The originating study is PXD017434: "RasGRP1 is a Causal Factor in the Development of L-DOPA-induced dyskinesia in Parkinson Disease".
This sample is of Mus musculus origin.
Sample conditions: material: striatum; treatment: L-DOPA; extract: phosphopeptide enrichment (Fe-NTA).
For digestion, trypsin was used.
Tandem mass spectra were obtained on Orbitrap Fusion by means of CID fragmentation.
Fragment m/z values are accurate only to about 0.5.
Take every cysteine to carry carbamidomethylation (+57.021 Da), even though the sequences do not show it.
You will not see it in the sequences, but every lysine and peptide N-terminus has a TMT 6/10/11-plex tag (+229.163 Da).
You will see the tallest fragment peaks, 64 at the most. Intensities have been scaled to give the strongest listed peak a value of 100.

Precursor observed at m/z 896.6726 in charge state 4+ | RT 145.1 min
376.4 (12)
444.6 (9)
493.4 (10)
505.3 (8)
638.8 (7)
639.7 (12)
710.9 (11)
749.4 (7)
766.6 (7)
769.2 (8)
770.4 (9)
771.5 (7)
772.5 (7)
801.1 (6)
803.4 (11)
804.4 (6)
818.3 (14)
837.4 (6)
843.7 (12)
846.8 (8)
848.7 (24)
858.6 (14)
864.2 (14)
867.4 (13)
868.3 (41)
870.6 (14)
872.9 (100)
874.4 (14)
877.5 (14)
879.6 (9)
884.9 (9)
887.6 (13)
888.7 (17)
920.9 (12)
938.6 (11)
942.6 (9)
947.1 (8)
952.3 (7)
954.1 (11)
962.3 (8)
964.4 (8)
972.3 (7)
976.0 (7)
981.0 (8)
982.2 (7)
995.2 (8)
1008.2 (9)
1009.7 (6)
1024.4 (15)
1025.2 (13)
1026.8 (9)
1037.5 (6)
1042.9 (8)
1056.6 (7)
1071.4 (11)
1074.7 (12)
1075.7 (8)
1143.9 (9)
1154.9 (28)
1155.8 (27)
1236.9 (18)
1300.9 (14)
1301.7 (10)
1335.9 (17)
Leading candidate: TLEVVSPSQSVTGSAGHT(ph)PYYQS(ph)PTDEK
P(correct): 20%
Other candidates: TLEVVS(ph)PSQSVTGSAGHTPYYQS(ph)PTDEK 15%; TLEVVSPSQS(ph)VTGSAGHTPYYQS(ph)PTDEK 15%; TLEVVSPSQSVTGS(ph)AGHTPYYQS(ph)PTDEK 15%
The fragments leave the site open.
Explained peaks, taking the likeliest candidate:
ion	m/z
y1	376.4
y2	505.3
y5	818.3
y6^2+	493.4
y10^2+	769.2
b6	858.6
b15^2+	837.4
b20^2+	1154.9
y6-98	887.6
b19-98^2+ or b18^2+	1024.4